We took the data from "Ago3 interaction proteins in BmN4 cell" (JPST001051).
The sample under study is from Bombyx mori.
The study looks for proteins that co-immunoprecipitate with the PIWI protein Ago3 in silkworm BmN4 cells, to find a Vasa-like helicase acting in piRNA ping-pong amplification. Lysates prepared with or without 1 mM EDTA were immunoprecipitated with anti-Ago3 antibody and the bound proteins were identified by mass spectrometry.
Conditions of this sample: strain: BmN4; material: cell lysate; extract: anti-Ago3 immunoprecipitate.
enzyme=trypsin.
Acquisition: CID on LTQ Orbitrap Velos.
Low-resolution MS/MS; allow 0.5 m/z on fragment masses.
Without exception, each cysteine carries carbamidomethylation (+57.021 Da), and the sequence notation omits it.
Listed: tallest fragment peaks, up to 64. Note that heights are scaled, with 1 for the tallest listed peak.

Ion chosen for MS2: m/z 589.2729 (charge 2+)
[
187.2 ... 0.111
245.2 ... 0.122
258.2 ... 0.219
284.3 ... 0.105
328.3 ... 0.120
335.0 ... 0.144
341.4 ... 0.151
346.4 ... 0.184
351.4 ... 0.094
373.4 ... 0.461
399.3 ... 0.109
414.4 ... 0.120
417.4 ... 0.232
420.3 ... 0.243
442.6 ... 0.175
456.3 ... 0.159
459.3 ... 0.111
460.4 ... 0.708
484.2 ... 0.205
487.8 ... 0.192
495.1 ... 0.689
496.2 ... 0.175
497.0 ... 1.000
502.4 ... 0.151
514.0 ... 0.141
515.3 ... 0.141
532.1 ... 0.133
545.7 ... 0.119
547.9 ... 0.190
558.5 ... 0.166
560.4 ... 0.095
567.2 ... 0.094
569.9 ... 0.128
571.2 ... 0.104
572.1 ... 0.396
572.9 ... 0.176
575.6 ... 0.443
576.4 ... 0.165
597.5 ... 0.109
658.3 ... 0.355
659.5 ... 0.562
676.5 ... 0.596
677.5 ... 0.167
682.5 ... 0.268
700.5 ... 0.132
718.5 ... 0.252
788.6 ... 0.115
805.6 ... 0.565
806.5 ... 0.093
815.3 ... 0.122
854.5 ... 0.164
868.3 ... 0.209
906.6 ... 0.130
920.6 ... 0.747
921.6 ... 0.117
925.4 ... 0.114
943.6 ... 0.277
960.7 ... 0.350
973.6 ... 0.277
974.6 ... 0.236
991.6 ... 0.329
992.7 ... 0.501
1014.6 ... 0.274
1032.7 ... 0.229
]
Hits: {"GEADETDNKAK": 0.99}
Chemical formula: C46H76N14O22; Calculated monoisotopic mass: 1176.5259 Da; Matched intensity: 47%; Backbone bonds with an ion: 8 of 10; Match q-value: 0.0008; Observed mass: 1176.531 Da
Peaks accounted for:
mz,ion
346.4,y3
460.4,y4
575.6,y5
676.5,y6
805.6,y7
920.6,y8
991.6,y9
187.2,b2
258.2,b3
373.4,b4
502.4,b5
718.5,b7
960.7,b9
558.5,y5-NH3
659.5,y6-NH3
788.6,y7-NH3
973.6,y9-H2O
943.6,b9-NH3
1014.6,b10-NH3
576.4,y5 isotope
677.5,y6 isotope
806.5,y7 isotope
921.6,y8 isotope